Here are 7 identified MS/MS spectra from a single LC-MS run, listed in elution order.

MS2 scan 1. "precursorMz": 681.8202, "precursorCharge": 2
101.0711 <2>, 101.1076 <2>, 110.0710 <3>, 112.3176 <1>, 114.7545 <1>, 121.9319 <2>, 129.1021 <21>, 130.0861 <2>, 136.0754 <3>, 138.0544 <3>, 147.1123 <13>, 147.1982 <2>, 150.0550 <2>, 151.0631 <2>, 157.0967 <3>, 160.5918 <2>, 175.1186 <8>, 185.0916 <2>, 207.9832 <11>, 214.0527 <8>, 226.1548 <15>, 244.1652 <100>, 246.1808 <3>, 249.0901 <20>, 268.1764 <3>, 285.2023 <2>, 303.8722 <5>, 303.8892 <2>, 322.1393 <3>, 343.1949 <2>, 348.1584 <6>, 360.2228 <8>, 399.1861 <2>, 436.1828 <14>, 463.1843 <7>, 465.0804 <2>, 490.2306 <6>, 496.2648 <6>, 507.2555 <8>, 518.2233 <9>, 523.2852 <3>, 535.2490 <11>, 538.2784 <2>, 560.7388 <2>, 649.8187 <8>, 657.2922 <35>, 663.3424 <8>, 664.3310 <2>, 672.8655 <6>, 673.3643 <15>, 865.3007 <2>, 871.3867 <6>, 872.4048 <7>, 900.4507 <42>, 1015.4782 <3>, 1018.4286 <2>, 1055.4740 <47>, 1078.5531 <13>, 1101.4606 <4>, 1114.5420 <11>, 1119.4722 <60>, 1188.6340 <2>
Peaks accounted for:
Imm-K 101.1076
y1-H2O 129.1021
y1-NH3 130.0861
y1 147.1123
b2-CH4SO 185.0916
y2-H2O 226.1548
y2 244.1652
b2 249.0901
b3 348.1584
b4-CH4SO 399.1861
b4 463.1843
p-CH4SO++ 649.8187
int PNSRSD 657.2922
y8 900.4507
y9 1015.4782
b10-CH4SO 1055.4740
b10-H2O 1101.4606
y10 1114.5420
b10 1119.4722
Assignment: TM(+15.99)VDPNSRSDPK (probable, 90%)
Modifications: oxidation on M2; Molecular formula: C54H91N17O22S; Calculated mass: 1361.6245 Da; Matched intensity: 66%

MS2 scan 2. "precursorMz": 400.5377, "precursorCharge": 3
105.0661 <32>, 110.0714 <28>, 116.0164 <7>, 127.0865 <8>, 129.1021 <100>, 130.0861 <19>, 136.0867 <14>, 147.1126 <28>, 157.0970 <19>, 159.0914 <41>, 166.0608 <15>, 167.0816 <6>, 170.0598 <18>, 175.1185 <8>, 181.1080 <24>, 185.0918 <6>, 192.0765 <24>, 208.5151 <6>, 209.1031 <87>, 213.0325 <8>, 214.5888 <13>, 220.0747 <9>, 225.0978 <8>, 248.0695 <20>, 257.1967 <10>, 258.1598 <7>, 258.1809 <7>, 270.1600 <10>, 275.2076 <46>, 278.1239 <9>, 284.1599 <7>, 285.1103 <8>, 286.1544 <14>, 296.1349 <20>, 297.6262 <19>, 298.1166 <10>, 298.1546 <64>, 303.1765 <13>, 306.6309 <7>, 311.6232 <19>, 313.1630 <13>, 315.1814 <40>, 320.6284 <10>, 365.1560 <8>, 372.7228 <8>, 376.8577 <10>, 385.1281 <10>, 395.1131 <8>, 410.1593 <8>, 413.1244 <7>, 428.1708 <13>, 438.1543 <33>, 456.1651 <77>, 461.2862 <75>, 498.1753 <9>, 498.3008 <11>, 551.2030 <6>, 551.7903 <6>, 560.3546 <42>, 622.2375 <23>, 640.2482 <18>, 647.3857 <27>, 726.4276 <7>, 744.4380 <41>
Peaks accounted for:
Imm-H 110.0714
y1-H2O 129.1021
y1-NH3 130.0861
y1 147.1126
int PS-CO 157.0970
Imm-W 159.0914
int PS-H2O 167.0816
a2 181.1080
int PS 185.0918
b2 209.1031
int SC(+57.02)-CO 220.0747
int HS 225.0978
int SC(+57.02) 248.0695
y2-H2O 257.1967
int VW-CO 258.1598
y2-NH3 258.1809
y2 275.2076
b3-H2O 278.1239
int PSV 284.1599
int VW 286.1544
b3 296.1349
b6-H2O++ 311.6232
int WK 315.1814
b6++ 320.6284
y6++ 372.7228
y9+++ 376.8577
int HSC(+57.02) 385.1281
a4 428.1708
b4-H2O 438.1543
b4 456.1651
y3 461.2862
y4 560.3546
b6-H2O 622.2375
b6 640.2482
y5 647.3857
y6-H2O 726.4276
y6 744.4380
Assignment: AHSC(+57.02)PSVWKK (confident, 99%)
Modifications: carbamidomethylation on C4; Molecular formula: C53H82N16O14S; Calculated mass: 1198.5917 Da; Matched intensity: 73%

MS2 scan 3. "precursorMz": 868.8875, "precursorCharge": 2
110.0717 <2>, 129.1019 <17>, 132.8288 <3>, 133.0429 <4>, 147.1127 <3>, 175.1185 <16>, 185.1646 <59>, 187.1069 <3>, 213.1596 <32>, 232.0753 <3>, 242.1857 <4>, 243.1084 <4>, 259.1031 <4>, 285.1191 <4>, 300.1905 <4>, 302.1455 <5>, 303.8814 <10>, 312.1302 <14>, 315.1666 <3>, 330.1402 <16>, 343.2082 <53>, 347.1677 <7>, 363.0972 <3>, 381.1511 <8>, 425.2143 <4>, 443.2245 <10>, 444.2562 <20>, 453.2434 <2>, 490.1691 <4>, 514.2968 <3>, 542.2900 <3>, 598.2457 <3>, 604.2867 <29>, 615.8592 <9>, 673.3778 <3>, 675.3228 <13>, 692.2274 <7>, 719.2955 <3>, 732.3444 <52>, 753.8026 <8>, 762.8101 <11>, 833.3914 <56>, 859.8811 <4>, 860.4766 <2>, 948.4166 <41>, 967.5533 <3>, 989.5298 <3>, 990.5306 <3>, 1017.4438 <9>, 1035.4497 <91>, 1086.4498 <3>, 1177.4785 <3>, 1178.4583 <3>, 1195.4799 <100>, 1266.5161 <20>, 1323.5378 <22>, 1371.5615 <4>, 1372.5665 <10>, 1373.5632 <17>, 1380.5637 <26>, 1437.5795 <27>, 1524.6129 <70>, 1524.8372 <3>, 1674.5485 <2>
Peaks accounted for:
Imm-C(cam) 133.0429
y1 175.1185
a2 185.1646
int VS 187.1069
b2 213.1596
int AC(+57.02) 232.0753
int GGGA 243.1084
int SGGG 259.1031
b3 300.1905
y3 343.2082
int C(+57.02)SD 363.0972
y4 444.2562
b6-H2O 453.2434
a7 514.2968
b7 542.2900
y11++ 598.2457
y5 604.2867
y6 675.3228
y15++ 719.2955
y7 732.3444
y16-H2O++ 753.8026
y16++ 762.8101
y8 833.3914
p-H2O++ 859.8811
y9 948.4166
y10-H2O 1017.4438
y10 1035.4497
y11-H2O 1177.4785
y11-NH3 1178.4583
y11 1195.4799
y12 1266.5161
y13 1323.5378
y14 1380.5637
y15 1437.5795
y16 1524.6129
Assignment: LVSGGGAC(+57.02)SDTGAC(+57.02)TPAR (confident, 99%)
Modifications: carbamidomethylation on C8 and carbamidomethylation on C14; Molecular formula: C67H113N23O27S2; Calculated mass: 1735.7618 Da; Matched intensity: 81%

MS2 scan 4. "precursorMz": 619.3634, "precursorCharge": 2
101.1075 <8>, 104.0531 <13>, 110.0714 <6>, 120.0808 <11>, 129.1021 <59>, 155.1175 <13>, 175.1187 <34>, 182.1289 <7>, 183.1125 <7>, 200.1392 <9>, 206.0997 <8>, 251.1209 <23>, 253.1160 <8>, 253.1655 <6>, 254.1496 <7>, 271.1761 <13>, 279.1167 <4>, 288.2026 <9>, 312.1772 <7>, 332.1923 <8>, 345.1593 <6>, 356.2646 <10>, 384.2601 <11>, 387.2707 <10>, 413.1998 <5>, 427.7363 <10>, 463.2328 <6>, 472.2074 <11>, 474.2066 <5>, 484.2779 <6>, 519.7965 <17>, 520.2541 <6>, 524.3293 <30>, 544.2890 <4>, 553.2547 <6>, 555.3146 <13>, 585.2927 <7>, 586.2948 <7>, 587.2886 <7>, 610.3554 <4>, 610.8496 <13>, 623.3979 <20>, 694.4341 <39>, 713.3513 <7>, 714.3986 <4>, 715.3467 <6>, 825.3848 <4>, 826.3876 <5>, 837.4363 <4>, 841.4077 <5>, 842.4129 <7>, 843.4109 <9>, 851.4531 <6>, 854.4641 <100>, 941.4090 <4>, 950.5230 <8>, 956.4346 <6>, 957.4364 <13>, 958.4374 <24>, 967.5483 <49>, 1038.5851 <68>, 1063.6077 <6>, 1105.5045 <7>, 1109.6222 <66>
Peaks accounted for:
a1 101.1075
Imm-H 110.0714
y1 175.1187
b2-H2O 182.1289
b2-NH3 183.1125
b2 200.1392
b3-H2O 253.1655
b3-NH3 254.1496
b3 271.1761
y2 288.2026
int ALC(+57.02) 345.1593
a4 356.2646
b4 384.2601
y3 387.2707
y7++ 427.7363
y8++ 484.2779
y9++ 519.7965
y4 524.3293
b5 544.2890
y10++ 555.3146
p-H2O++ 610.3554
p-NH3++ 610.8496
y5 623.3979
y6 694.4341
b7 714.3986
y7-NH3 837.4363
b8 851.4531
y7 854.4641
b9 950.5230
y8 967.5483
y9 1038.5851
b10 1063.6077
y10 1109.6222
Assignment: KAALC(+57.02)AVHVIR (confident, 99%)
Modifications: carbamidomethylation on C5; Molecular formula: C54H96N18O13S; Calculated mass: 1236.7125 Da; Matched intensity: 66%

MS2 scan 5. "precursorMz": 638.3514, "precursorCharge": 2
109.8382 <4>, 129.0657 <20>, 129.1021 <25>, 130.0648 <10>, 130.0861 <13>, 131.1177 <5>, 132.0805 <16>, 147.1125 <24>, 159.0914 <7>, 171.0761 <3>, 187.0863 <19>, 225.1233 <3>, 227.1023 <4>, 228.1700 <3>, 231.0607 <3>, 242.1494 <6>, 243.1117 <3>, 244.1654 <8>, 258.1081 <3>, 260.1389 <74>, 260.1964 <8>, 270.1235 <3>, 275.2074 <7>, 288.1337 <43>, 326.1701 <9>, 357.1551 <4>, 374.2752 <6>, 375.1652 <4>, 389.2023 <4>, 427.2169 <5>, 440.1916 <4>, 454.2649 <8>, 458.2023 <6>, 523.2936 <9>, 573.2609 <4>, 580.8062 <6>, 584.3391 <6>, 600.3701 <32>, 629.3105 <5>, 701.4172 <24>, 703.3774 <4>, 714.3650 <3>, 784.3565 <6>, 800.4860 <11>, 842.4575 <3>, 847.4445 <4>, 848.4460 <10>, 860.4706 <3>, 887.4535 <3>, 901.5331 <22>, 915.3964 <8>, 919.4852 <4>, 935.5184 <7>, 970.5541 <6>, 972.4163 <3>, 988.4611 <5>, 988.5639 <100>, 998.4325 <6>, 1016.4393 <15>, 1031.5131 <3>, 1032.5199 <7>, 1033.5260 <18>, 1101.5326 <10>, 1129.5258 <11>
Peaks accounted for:
y1-H2O 129.1021
y1-NH3 130.0861
y1 147.1125
Imm-W 159.0914
int PE 227.1023
int VK 228.1700
a2 260.1389
b2-H2O 270.1235
y2 275.2074
b2 288.1337
int PEV 326.1701
b3-H2O 357.1551
y3 374.2752
b3 375.1652
int STVT 389.2023
int VTPE 427.2169
int PEVK 454.2649
b4-H2O 458.2023
y5 600.3701
y6 701.4172
y7 800.4860
y8 901.5331
y9-H2O 970.5541
y9 988.5639
Assignment: TWSTVTPEVKK (confident, 99%)
Modifications: none; Molecular formula: C58H94N14O18; Calculated mass: 1274.6871 Da; Matched intensity: 62%

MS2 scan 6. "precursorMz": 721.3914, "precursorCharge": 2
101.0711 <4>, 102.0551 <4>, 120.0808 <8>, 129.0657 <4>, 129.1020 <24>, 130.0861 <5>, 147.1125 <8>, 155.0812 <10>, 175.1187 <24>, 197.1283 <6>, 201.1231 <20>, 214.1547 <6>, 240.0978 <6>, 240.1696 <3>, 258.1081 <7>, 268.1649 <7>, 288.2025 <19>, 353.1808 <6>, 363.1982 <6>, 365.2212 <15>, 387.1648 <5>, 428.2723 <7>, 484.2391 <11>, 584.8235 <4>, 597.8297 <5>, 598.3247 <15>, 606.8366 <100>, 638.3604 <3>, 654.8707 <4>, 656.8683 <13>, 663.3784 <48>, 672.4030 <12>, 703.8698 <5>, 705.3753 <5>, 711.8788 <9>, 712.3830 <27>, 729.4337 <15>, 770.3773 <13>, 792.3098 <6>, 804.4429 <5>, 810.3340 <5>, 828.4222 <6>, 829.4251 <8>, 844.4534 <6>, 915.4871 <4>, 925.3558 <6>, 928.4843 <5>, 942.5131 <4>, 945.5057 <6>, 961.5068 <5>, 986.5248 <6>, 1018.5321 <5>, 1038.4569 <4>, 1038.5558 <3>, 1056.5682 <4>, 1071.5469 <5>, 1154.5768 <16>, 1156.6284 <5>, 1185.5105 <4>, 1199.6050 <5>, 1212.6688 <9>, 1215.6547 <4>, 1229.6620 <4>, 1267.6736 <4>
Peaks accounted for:
a1 102.0551
y1 175.1187
y2 288.2025
b6 598.3247
y13++ 656.8683
y6 672.4030
p-H2O++ 712.3830
b8 770.3773
y8 844.4534
y9 915.4871
y10 986.5248
b12 1154.5768
y12 1156.6284
Assignment: ERGLAAGDAIAEIR (confident, 99%)
Modifications: none; Molecular formula: C60H104N20O21; Calculated mass: 1440.7685 Da; Matched intensity: 26%

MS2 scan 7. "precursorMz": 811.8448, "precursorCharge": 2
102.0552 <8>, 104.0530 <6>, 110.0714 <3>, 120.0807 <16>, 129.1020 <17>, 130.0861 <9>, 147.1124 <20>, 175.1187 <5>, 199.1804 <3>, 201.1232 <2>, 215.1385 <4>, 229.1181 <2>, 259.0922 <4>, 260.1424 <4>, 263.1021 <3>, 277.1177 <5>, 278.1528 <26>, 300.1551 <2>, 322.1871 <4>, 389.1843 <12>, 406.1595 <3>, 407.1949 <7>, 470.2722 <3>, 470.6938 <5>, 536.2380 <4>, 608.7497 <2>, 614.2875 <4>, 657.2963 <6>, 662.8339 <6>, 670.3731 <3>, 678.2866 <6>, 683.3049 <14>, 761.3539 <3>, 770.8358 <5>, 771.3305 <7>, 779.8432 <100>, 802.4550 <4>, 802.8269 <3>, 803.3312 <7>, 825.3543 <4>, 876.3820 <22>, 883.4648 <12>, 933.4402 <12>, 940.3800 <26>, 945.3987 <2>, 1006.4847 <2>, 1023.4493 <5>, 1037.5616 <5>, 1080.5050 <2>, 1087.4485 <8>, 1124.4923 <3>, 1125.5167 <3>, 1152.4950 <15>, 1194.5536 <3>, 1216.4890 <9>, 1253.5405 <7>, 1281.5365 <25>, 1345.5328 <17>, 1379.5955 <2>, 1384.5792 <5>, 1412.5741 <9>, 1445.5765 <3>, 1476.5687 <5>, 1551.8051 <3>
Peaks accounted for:
Imm-E 102.0552
Imm-M 104.0530
Imm-F 120.0807
y1-H2O 129.1020
y1-NH3 130.0861
y1 147.1124
y2-H2O 260.1424
y2 278.1528
y3-H2O 389.1843
int FEE 406.1595
y3 407.1949
b8++ 470.6938
y4 536.2380
b10++ 608.7497
b6-CH4SO 614.2875
b6 678.2866
y5 683.3049
b7-CH4SO 761.3539
p-CH4SO++ 779.8432
p-NH3++ 803.3312
b7 825.3543
b8-CH4SO 876.3820
b8 940.3800
y7 945.3987
b9-CH4SO 1023.4493
b9 1087.4485
b10-CH4SO 1152.4950
b10 1216.4890
b11-CH4SO 1281.5365
b11 1345.5328
b12-CH4SO 1412.5741
b12 1476.5687
Assignment: RM(+15.99)TGSEFDFEEMK (confident, 99%)
Modifications: oxidation on M2; Molecular formula: C68H103N17O25S2; Calculated mass: 1621.6752 Da; Matched intensity: 76%

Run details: Biological source: Homo sapiens. The sample: material: right atrium biopsy; clinical group: mitral valve regurgitation; fraction: 11. Proteins were subjected to digestion with trypsin. Instrument: Q Exactive; fragmentation: HCD.